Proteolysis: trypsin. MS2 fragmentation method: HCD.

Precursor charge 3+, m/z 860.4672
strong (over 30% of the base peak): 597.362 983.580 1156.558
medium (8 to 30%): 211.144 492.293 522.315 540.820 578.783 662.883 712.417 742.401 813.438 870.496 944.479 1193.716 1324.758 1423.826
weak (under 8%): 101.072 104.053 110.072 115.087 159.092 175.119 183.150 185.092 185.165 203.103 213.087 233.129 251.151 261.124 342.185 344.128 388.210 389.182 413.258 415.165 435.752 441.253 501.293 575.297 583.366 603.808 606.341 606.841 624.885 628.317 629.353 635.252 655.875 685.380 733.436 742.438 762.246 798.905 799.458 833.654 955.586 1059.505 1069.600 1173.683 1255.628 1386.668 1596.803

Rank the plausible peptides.
LHHLQLGALPLMVPDMAGYPHIR - 0.99

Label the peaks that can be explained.
175.119 y(1) | 522.315 y(4) | 685.380 y(5) | 742.401 y(6) | 813.438 y(7) | 944.479 y(8) | 1059.505 y(9) | 1156.558 y(10) | 578.783 y(10)(2+) | 1255.628 y(11) | 628.317 y(11)(2+) | 1386.668 y(12) | 1596.803 y(14) | 798.905 y(14)(2+) | 251.151 b(2) | 388.210 b(3) | 501.293 b(4) | 629.353 b(5) | 742.438 b(6) | 799.458 b(7) | 870.496 b(8) | 435.752 b(8)(2+) | 983.580 b(9) | 492.293 b(9)(2+) | 540.820 b(10)(2+) | 1193.716 b(11) | 597.362 b(11)(2+) | 1324.758 b(12) | 662.883 b(12)(2+) | 1423.826 b(13) | 712.417 b(13)(2+) | 955.586 a(9) | 183.150 int(LP-CO) | 185.092 int(PD-CO) | 211.144 int(LP) | 213.087 int(PD) | 233.129 int(YP-CO) | 261.124 int(YP) | 342.185 int(PLM) | 344.128 int(PDM) | 389.182 int(AGYP) | 415.165 int(PDMA) | 441.253 int(PLMV) | 635.252 int(PDMAGY) | 101.072 immonium Q | 104.053 immonium M | 110.072 immonium H

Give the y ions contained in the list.
y1, y4, y5, y6, y7, y8, y9, y10, y11, y12 and y14.

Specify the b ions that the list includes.
b2, b3, b4, b5, b6, b7, b8, b9, b10, b11, b12 and b13.

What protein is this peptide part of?
E3 ubiquitin-protein ligase Arkadia (RNF111, Q6ZNA4), residues 839 to 861.

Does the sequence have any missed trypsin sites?
There are none.